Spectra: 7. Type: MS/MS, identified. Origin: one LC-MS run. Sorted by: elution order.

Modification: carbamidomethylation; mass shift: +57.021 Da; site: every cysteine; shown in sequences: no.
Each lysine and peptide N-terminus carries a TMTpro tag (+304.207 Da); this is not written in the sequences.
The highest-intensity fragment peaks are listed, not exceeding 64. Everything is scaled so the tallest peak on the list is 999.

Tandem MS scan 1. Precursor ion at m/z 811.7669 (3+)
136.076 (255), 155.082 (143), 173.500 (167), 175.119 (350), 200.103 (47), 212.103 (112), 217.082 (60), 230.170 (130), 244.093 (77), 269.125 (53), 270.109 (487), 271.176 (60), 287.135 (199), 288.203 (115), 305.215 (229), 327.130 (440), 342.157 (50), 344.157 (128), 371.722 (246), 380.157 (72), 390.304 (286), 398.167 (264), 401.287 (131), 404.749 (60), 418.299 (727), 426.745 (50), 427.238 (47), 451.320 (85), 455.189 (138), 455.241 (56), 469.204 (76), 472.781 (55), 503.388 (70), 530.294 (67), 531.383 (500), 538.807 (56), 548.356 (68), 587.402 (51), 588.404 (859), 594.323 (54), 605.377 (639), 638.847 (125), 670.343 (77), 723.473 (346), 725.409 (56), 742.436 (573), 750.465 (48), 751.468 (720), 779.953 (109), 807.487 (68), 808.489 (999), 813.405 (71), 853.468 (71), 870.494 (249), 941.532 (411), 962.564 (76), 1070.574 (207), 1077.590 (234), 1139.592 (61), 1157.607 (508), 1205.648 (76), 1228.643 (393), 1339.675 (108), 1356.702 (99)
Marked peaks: y1+ (175.119) | y2+ (288.203) | y3+ (401.287) | y4+ (548.356) | y5+ (605.377) | y6+ (742.436) | y6++ (371.722) | y7+ (870.494) | y8+ (941.532) | y9+ (1070.574) | y10+ (1157.607) | y11+ (1228.643) | y12+ (1356.702) | y15++ (813.405) | b1+ (418.299) | b2+ (531.383) | b3+ (588.404) | b4+ (751.468) | b5+ (808.489) | b7+ (962.564) | b8+ (1077.590) | b9+ (1205.648) | y2-NH3+ (271.176) | y6-NH3+ (725.409) | y7-NH3+ (853.468) | y7-NH3++ (427.238) | y10-H2O+ (1139.592) | y12-NH3+ (1339.675) | y12-NH3++ (670.343) | a1+ (390.304) | a2+ (503.388) | a4+ (723.473) | int GP (155.082) | int QA (200.103) | int GPG (212.103) | int SE (217.082) | int DQ (244.093) | int QAS-H2O (269.125) | int PGD (270.109) | int QAS (287.135) | int GPGD (327.130) | int HGF (342.157) | int PGDQ (398.167) | int HGFL (455.241) | int PGDQA (469.204) | immonium Y (136.076) | tag ion (305.215)
Proposed sequence: LLGYGPGDQASEAQHGFLLR
ID confidence: 99%
Close rivals: n/a
Explained intensity: 89% | Protein match: UMP-CMP kinase 2, mitochondrial (Cmpk2, D3ZC63) | Position in protein: 115-134 | Residues the ladder does not order: P6-G7

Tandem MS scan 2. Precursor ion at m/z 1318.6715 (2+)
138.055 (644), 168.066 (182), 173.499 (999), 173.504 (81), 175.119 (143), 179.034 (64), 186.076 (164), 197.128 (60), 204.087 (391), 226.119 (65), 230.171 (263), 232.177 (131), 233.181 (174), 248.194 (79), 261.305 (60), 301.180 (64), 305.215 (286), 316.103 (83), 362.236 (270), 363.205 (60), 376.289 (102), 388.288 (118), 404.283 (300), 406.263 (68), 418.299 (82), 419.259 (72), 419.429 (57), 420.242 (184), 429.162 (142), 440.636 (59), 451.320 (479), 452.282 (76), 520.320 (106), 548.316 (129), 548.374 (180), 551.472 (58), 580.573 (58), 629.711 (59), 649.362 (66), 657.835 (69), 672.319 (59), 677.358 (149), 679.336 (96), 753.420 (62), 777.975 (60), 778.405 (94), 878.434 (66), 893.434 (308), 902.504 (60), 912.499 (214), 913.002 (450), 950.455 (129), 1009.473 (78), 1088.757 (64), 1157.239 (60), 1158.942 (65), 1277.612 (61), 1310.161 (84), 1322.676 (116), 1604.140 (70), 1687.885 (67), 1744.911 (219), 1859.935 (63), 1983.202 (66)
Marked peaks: y1+ (175.119) | y6+ (679.336) | y8+ (878.434) | y9+ (1009.473) | y12+ (1322.676) | b1+ (362.236) | b2+ (548.316) | b3+ (677.358) | b4+ (778.405) | b5+ (893.434) | b6+ (950.455) | a2+ (520.320) | a3+ (649.362) | prec-NH3++ (1310.161) | tag ion (305.215)
Proposed sequence: GWETDGPPAVLSIMAQSTSTQR
ID confidence: 99%
Close rivals: n/a
Explained intensity: 22% | Residues the ladder does not order: P7-V10, L11-I13, A15-Q16, S17-Q21

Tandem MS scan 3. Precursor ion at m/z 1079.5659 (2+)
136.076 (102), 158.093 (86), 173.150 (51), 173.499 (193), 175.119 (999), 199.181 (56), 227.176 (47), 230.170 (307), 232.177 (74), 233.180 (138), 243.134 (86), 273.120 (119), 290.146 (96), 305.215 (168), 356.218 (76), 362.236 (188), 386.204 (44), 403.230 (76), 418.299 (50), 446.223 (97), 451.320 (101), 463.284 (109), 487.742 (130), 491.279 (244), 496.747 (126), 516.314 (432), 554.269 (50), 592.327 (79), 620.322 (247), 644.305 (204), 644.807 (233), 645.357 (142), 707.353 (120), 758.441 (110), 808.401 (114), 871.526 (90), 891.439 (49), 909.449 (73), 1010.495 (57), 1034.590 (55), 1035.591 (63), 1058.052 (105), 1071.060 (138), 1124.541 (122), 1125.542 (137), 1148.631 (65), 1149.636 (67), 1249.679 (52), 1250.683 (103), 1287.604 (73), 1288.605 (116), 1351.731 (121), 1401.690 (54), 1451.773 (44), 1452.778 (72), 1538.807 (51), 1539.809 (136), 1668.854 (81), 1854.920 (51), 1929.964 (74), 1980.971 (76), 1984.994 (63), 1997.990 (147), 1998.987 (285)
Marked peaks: y1+ (175.119) | y2+ (290.146) | y3+ (403.230) | y4+ (516.314) | y5+ (645.357) | y6+ (758.441) | y7+ (871.526) | y8+ (1034.590) | y9+ (1148.631) | y10+ (1249.679) | y12+ (1451.773) | y13+ (1538.807) | b1+ (362.236) | b2+ (491.279) | b3+ (620.322) | b4+ (707.353) | b5+ (808.401) | b6+ (909.449) | b7+ (1010.495) | b8+ (1124.541) | b9+ (1287.604) | y1-NH3+ (158.093) | y2-NH3+ (273.120) | y3-NH3+ (386.204) | b6-H2O+ (891.439) | a2+ (463.284) | a3+ (592.327) | prec-NH3++ (1071.060) | int LI-CO (199.181) | int LI (227.176) | int IE (243.134) | int LIE (356.218) | immonium Y (136.076) | tag ion (305.215) | y8+ isotope (1035.591) | b8+ isotope (1125.542) | y9+ isotope (1149.636) | y12+ isotope (1452.778)
Proposed sequence: GEESTTTNYLIELIDR
ID confidence: 99%
Close rivals: n/a
Explained intensity: 61% | Protein match: Disintegrin and metalloproteinase domain-containing protein 17 (Adam17, Q9Z1K9) | Position in protein: 242-257 | Residues the ladder does not order: none

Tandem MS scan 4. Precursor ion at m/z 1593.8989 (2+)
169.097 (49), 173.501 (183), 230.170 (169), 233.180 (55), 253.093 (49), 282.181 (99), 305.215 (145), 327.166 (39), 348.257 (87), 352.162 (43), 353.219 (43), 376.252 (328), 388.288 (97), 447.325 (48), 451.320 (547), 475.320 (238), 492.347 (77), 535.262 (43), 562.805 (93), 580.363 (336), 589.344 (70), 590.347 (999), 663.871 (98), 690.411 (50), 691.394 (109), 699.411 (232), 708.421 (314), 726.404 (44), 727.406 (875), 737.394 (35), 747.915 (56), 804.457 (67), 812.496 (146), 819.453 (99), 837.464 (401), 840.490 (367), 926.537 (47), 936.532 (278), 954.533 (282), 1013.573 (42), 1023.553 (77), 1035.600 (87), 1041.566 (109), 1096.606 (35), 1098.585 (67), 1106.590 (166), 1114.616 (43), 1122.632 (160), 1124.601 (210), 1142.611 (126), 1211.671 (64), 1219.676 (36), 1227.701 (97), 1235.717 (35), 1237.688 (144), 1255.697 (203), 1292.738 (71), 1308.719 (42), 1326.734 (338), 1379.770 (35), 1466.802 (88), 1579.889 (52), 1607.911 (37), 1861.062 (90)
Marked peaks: y1+ (451.320) | y2+ (580.363) | y3+ (708.421) | y4+ (837.464) | y5+ (936.532) | y6+ (1035.600) | y7+ (1122.632) | y8+ (1235.717) | y9+ (1292.738) | y10+ (1379.770) | y11+ (1466.802) | y12+ (1579.889) | y15+ (1861.062) | b1+ (376.252) | b2+ (475.320) | b3+ (590.347) | b4+ (727.406) | b5+ (840.490) | b6+ (954.533) | b7+ (1041.566) | b8+ (1142.611) | b9+ (1255.697) | b10+ (1326.734) | b12++ (747.915) | b13+ (1607.911) | b13++ (804.457) | y3-H2O+ (690.411) | y3-NH3+ (691.394) | y4-H2O+ (819.453) | b7-H2O+ (1023.553) | b8-H2O+ (1124.601) | b9-H2O+ (1237.688) | b10-H2O+ (1308.719) | a1+ (348.257) | a2+ (447.325) | a4+ (699.411) | a5+ (812.496) | a6+ (926.537) | a7+ (1013.573) | a8+ (1114.616) | a9+ (1227.701) | int AP (169.097) | int DH (253.093) | int IAP (282.181) | int VDH (352.162) | int IAPA (353.219) | tag ion (305.215)
Proposed sequence: AVDHINSTIAPALISSGLSVVEQEK
ID confidence: 99%
Close rivals: n/a
Explained intensity: 86% | Protein match: Gamma-enolase (Eno2, P07323) | Position in protein: 65-89 | Residues the ladder does not order: P11-A12

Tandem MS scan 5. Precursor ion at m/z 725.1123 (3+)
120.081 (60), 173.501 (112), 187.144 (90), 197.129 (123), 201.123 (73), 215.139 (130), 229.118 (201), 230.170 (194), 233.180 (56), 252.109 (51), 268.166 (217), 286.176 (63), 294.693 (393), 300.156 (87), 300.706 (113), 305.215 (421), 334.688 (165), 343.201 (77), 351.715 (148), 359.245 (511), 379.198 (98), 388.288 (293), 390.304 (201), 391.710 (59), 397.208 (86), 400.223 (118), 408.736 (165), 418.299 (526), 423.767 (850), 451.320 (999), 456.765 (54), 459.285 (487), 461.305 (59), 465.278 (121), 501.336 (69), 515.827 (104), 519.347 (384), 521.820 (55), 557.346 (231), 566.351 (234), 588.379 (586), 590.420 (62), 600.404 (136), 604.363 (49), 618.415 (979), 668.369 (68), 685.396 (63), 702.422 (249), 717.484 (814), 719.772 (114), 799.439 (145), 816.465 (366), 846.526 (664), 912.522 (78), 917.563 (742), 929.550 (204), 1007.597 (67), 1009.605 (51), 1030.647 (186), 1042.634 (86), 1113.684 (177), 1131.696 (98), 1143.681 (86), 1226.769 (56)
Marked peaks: y1+ (451.320) | y2+ (588.379) | y2++ (294.693) | y3+ (702.422) | y3++ (351.715) | y4+ (816.465) | y4++ (408.736) | y5+ (929.550) | y5++ (465.278) | y6+ (1042.634) | y6++ (521.820) | y7+ (1143.681) | b1+ (418.299) | b2+ (519.347) | b3+ (618.415) | b4+ (717.484) | b5+ (846.526) | b6+ (917.563) | b7+ (1030.647) | b8+ (1131.696) | y2-NH3++ (286.176) | y3-NH3+ (685.396) | y3-NH3++ (343.201) | y4-NH3+ (799.439) | y4-NH3++ (400.223) | y5-NH3+ (912.522) | y5-NH3++ (456.765) | b2-H2O+ (501.336) | b3-H2O+ (600.404) | b8-H2O+ (1113.684) | b9-H2O+ (1226.769) | a1+ (390.304) | a3+ (590.420) | int LT-CO (187.144) | int LT-H2O (197.129) | int TV (201.123) | int LT (215.139) | int VE (229.118) | int NH (252.109) | int VEA (300.156) | tag ion (305.215)
Proposed sequence: ITVVEALTLLNNHK
ID confidence: 99%
Close rivals: n/a
Explained intensity: 71% | Protein match: NADH dehydrogenase [ubiquinone] 1 alpha subcomplex assembly factor 4 (Ndufaf4, Q9NQR8) | Position in protein: 113-126 | Residues the ladder does not order: none

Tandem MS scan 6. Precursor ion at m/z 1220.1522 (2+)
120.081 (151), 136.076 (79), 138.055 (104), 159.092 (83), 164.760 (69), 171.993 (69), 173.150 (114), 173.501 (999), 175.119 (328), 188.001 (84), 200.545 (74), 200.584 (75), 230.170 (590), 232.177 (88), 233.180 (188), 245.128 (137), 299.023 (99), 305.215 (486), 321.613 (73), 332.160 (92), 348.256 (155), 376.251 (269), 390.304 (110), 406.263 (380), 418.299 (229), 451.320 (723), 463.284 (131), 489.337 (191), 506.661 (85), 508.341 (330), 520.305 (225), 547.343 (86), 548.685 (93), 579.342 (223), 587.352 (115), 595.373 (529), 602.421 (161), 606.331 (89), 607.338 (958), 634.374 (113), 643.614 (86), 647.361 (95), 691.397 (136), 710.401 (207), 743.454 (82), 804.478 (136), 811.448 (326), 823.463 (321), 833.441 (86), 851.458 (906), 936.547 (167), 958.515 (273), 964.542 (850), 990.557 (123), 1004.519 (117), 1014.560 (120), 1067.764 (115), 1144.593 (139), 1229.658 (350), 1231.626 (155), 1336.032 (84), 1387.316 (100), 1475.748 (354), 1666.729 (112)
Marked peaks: y1+ (451.320) | y2+ (508.341) | y3+ (595.373) | y4+ (710.401) | y5+ (811.448) | y6+ (958.515) | y7+ (1144.593) | y8+ (1231.626) | y10+ (1475.748) | b1+ (406.263) | b2+ (463.284) | b3+ (520.305) | b4+ (607.338) | b6+ (851.458) | b7+ (964.542) | b6-H2O+ (833.441) | a4+ (579.342) | a6+ (823.463) | a7+ (936.547) | int PF (245.128) | int SPF (332.160) | immonium F (120.081) | immonium W (159.092) | tag ion (305.215)
Proposed sequence: TGGSPFLPFSWFTDSGK
ID confidence: 90%
Close rivals: n/a
Explained intensity: 56% | Protein match: Sterile alpha motif domain-containing protein 14 (Samd14, Q5BJU3) | Position in protein: 230-246 | Residues the ladder does not order: P5-F6, P8-F9

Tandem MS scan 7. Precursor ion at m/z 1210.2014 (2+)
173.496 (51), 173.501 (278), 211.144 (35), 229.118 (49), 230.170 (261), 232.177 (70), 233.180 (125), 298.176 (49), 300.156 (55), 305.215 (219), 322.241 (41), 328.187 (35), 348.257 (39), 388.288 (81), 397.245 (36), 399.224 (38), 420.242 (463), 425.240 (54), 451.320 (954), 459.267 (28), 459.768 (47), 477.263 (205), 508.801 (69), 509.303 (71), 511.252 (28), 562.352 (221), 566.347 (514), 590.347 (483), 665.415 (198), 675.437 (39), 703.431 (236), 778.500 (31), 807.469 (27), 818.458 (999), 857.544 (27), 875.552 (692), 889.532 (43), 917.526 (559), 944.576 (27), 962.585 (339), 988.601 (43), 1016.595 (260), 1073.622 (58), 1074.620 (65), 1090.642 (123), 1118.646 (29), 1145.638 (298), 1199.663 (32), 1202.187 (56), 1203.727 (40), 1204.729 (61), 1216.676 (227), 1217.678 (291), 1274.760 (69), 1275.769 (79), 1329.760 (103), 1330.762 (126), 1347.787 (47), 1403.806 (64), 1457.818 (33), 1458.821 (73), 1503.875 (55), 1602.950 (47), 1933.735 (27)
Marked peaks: y1+ (451.320) | y2+ (566.347) | y3+ (665.415) | y4+ (778.500) | y5+ (875.552) | y6+ (962.585) | y7+ (1090.642) | y8+ (1203.727) | y9+ (1274.760) | y10+ (1403.806) | b1+ (420.242) | b2+ (477.263) | b3+ (590.347) | b4+ (703.431) | b5+ (818.458) | b6+ (917.526) | b7+ (1016.595) | b8+ (1145.638) | b9+ (1216.676) | b10+ (1329.760) | b11+ (1457.818) | y5-H2O+ (857.544) | y6-H2O+ (944.576) | y7-NH3+ (1073.622) | a3+ (562.352) | a4+ (675.437) | a6+ (889.532) | a7+ (988.601) | int PL (211.144) | int LD (229.118) | int SPL (298.176) | int VEA (300.156) | int LDV (328.187) | int SPLV (397.245) | int GLLD (399.224) | int PLVD (425.240) | tag ion (305.215) | y7-NH3+ isotope (1074.620) | b9+ isotope (1217.678) | y9+ isotope (1275.769) | b10+ isotope (1330.762)
Proposed sequence: DGLLDVVEALQSPLVDK
ID confidence: 99%
Close rivals: n/a
Explained intensity: 84% | Protein match: Acyl-coenzyme A thioesterase 2, mitochondrial (Acot2, O55171) | Position in protein: 328-344 | Residues the ladder does not order: none

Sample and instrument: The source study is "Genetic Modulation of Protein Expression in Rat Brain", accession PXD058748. The sample comes from Rattus norvegicus. Protease for the digest: trypsin. These are HCD spectra acquired on Orbitrap Fusion.